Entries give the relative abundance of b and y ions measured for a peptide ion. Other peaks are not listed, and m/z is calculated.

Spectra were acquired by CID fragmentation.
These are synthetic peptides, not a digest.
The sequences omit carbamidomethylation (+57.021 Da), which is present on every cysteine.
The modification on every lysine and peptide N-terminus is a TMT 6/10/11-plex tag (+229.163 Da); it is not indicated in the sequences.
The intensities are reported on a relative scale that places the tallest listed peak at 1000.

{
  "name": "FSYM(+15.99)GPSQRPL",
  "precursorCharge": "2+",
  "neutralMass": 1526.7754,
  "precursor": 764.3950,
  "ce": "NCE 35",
  "peakList": [[229.155,40,"y2"],[349.203,70,"y6++"],[377.239,130,"b1"],[377.714,30,"y7++"],[385.256,50,"y3"],[451.232,20,"y8++"],[464.271,140,"b2"],[513.314,40,"y4"],[576.279,30,"y10++"],[600.346,100,"y5"],[627.334,240,"b3"],[650.321,650,"b9++"],[697.399,120,"y6"],[698.848,1000,"b10++"],[754.421,340,"y7"],[774.369,100,"b4"],[831.391,90,"b5"],[901.456,80,"y8"],[1015.476,50,"b7"],[1064.519,80,"y9"],[1143.534,60,"b8"],[1151.551,130,"y10"],[1299.635,50,"b9"]]
}

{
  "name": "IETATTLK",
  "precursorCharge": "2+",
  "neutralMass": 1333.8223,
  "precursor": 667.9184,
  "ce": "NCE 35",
  "peakList": [[343.254,467,"b1"],[376.276,813,"y1"],[472.297,894,"b2"],[489.360,360,"y2"],[496.795,40,"y7++"],[573.345,373,"b3"],[590.407,400,"y3"],[644.382,440,"b4"],[691.455,493,"y4"],[745.429,253,"b5"],[762.492,387,"y5"],[846.477,307,"b6"],[863.540,1000,"y6"],[959.561,213,"b7"],[992.583,987,"y7"]]
}

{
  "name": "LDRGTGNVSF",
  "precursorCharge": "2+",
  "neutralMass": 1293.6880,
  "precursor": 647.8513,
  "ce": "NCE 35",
  "peakList": [[253.118,97,"y2"],[343.254,81,"b1"],[386.729,32,"b5++"],[415.240,48,"b6++"],[458.281,564,"b2"],[472.262,791,"b7++"],[521.796,403,"b8++"],[565.312,1000,"b9++"],[614.382,113,"b3"],[624.299,32,"y6"],[681.320,16,"y7"],[772.451,16,"b5"],[829.473,32,"b6"],[837.421,419,"y8"],[943.516,145,"b7"],[952.448,113,"y9"],[1042.584,113,"b8"],[1129.616,16,"b9"]]
}

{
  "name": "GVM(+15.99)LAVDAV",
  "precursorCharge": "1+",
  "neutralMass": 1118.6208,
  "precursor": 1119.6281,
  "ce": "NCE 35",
  "peakList": [[386.260,50,"b2"],[533.295,60,"b3"],[646.380,90,"b4"],[717.417,260,"b5"],[816.485,340,"b6"],[833.444,10,"y8"],[931.512,1000,"b7"],[1002.549,440,"b8"]]
}

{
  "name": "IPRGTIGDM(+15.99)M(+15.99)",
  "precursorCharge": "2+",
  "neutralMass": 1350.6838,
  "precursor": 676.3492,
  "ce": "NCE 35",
  "peakList": [[313.089,30,"y2"],[343.254,110,"b1"],[434.284,10,"b6++"],[520.309,1000,"b8++"],[593.826,70,"b9++"],[596.408,10,"b3"],[598.221,20,"y5"],[867.561,20,"b6"],[1009.444,150,"y9"],[1039.610,70,"b8"]]
}

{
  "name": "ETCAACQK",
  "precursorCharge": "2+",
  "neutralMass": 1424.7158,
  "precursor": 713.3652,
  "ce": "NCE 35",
  "peakList": [[359.213,510,"b1"],[368.205,30,"y4++"],[376.276,170,"y1"],[460.260,240,"b2"],[483.739,60,"y6++"],[504.334,100,"y2"],[620.291,330,"b3"],[664.365,560,"y3"],[691.328,510,"b4"],[735.402,340,"y4"],[762.365,160,"b5"],[806.439,390,"y5"],[922.396,210,"b6"],[966.470,460,"y6"],[1050.455,320,"b7"],[1067.518,1000,"y7"]]
}

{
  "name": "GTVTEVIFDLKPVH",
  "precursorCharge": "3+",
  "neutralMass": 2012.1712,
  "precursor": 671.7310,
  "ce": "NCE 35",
  "peakList": [[352.198,130,"y3"],[411.774,20,"y5++"],[469.287,10,"y6++"],[487.308,10,"b3"],[542.821,30,"y7++"],[588.355,10,"b4"],[599.363,30,"y8++"],[648.898,20,"y9++"],[709.456,50,"y4"],[717.398,80,"b5"],[816.466,110,"b6"],[822.540,40,"y5"],[831.498,1000,"b11++"],[880.024,20,"b12++"],[929.551,340,"b7"],[937.567,40,"y6"],[1084.635,30,"y7"],[1191.646,40,"b9"]]
}

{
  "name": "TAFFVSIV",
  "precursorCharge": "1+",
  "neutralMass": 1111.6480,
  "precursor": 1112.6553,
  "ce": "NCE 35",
  "peakList": [[331.218,28,"b1"],[402.255,97,"b2"],[549.323,319,"b3"],[696.392,736,"b4"],[795.460,1000,"b5"],[882.492,819,"b6"],[995.576,542,"b7"]]
}

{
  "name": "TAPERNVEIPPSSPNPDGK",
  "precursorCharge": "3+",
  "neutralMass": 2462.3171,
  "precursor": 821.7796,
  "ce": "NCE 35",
  "peakList": [[323.192,65,"y4++"],[331.218,43,"b1"],[376.276,65,"y1"],[392.729,22,"b5++"],[402.255,87,"b2"],[428.740,65,"y6++"],[433.297,609,"y2"],[449.751,43,"b6++"],[499.308,43,"b3"],[548.324,43,"y3"],[563.806,370,"b8++"],[564.298,326,"y9++"],[612.825,1000,"y10++"],[620.348,522,"b9++"],[628.350,109,"b4"],[645.377,413,"y4"],[668.875,174,"b10++"],[669.367,152,"y11++"],[717.401,87,"b11++"],[759.420,239,"y5"],[760.917,174,"b12++"],[783.422,152,"y13++"],[784.451,130,"b5"],[804.433,717,"b13++"],[840.444,43,"y14++"],[856.473,326,"y6"],[909.981,326,"b15++"],[918.494,43,"y15++"],[943.505,87,"y7"],[958.507,87,"b16++"],[983.016,65,"y16++"],[997.563,43,"b7"],[1016.021,978,"b17++"],[1030.537,43,"y8"],[1031.542,130,"y17++"],[1044.532,65,"b18++"],[1067.061,152,"y18++"],[1126.605,217,"b8"],[1127.589,239,"y9"],[1224.642,326,"y10"],[1239.689,696,"b9"],[1337.726,65,"y11"],[1520.827,43,"b12"],[1607.859,65,"b13"]]
}

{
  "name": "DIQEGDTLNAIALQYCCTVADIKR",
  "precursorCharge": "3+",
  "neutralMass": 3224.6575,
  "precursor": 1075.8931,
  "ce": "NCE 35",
  "peakList": [[323.234,222,"y3++"],[345.197,272,"b1"],[380.748,37,"y4++"],[416.266,37,"y5++"],[458.281,222,"b2"],[465.800,49,"y6++"],[516.324,49,"y7++"],[532.377,86,"y2"],[586.340,469,"b3"],[596.339,62,"y8++"],[645.461,543,"y3"],[676.355,111,"y9++"],[715.382,445,"b4"],[757.886,272,"y10++"],[760.488,160,"y4"],[772.404,160,"b5"],[821.916,247,"y11++"],[831.525,272,"y5"],[878.458,234,"y12++"],[887.431,963,"b6"],[913.976,420,"y13++"],[930.593,111,"y6"],[970.518,395,"y14++"],[988.478,370,"b7"],[1006.037,111,"y15++"],[1031.641,173,"y7"],[1063.058,99,"y16++"],[1101.562,234,"b8"],[1119.600,123,"y17++"],[1170.124,1000,"y18++"],[1191.672,198,"y8"],[1215.605,259,"b9"],[1227.638,99,"y19++"],[1256.148,457,"y20++"],[1286.643,457,"b10"],[1320.670,210,"y21++"],[1351.702,407,"y9"],[1384.699,160,"y22++"],[1399.727,370,"b11"],[1441.241,358,"y23++"],[1470.764,284,"b12"],[1514.766,506,"y10"],[1526.280,432,"b23++"],[1583.848,222,"b13"],[1642.824,272,"y11"],[1711.906,111,"b14"],[1755.908,185,"y12"],[1826.945,259,"y13"],[1874.970,37,"b15"],[1940.030,37,"y14"]]
}

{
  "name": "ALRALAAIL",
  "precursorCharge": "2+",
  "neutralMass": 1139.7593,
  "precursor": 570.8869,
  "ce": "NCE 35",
  "peakList": [[245.186,30,"y2"],[301.207,20,"b1"],[321.218,20,"b4++"],[377.760,50,"b5++"],[413.279,110,"b6++"],[414.291,60,"b2"],[448.798,840,"b7++"],[505.340,1000,"b8++"],[641.430,10,"b4"],[727.482,20,"y7"],[754.514,20,"b5"],[825.551,60,"b6"],[840.567,40,"y8"],[896.588,290,"b7"],[1009.672,50,"b8"]]
}